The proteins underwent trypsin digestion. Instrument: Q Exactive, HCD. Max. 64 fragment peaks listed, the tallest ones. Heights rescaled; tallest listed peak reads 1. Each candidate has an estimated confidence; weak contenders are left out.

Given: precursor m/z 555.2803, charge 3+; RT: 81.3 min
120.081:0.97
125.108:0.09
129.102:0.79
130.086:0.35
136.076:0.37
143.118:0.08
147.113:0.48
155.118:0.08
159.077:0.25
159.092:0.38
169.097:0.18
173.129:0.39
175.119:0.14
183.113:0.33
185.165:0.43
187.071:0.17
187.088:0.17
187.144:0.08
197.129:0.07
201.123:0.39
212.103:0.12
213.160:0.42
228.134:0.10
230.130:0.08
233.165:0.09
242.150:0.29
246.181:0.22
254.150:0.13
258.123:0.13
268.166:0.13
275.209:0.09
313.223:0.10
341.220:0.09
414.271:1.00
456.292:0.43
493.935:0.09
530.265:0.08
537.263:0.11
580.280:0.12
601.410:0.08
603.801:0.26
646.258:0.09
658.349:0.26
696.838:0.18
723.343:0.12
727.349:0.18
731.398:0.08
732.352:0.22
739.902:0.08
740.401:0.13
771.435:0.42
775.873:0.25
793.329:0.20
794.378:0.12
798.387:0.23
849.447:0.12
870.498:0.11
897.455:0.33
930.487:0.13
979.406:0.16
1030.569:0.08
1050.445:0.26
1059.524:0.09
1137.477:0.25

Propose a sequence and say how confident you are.
LSAWFGGMREDPAVK
Estimated confidence: confident, 99%

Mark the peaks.
y(4): 414.27
imm F: 120.08
y(1)-H2O: 129.10
y(1): 147.11
a(2): 173.13
b(2): 201.12
imm W: 159.09
y(1)-NH3: 130.09
b(2)-H2O: 183.11
y(11) 2+: 603.80
y(14) 2+: 775.87
SA internal: 159.08
y(13) 2+: 732.35
y(2): 246.18
PA internal: 169.10
y(12) 2+: 696.84
AW internal: 258.12
b(3)-H2O: 254.15
PAV internal: 268.17
y(10): 1059.52
AW-CO internal: 230.13
y(10) 2+: 530.27

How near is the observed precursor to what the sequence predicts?
With a calculated m/z of 555.2802, the error comes to +0.2 ppm.

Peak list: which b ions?
b2.

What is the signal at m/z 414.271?
The peak at m/z 414.271 belongs to y(4), i.e. the last 4 residues (PAVK), charge 1+.

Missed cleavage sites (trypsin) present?
The sequence shows 1: after R9.